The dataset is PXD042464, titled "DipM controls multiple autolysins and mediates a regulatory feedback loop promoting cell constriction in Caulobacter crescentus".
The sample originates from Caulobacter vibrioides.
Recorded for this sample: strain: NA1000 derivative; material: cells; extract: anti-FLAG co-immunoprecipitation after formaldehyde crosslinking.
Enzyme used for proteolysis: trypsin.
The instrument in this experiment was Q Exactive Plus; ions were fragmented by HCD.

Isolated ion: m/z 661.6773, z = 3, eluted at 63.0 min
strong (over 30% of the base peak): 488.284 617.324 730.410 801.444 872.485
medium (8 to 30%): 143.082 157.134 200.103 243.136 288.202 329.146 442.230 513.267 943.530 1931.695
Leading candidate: AAADLAQAEAQAAALEAELR (confidence 99%)
Modifications: none; Chemical formula: C83H139N25O31; Error: +1.6 ppm; Bond coverage: 11 of 19; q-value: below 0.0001; Organism: Caulobacter vibrioides
Peak assignments: y5 (617.324), y6 (730.410), y4 (488.284), y7 (801.444), y8 (872.485), y2 (288.202), b4 (329.146), int AQ (200.103), b6 (513.267), y9 (943.530), b2 (143.082), b5 (442.230), int LE (243.136)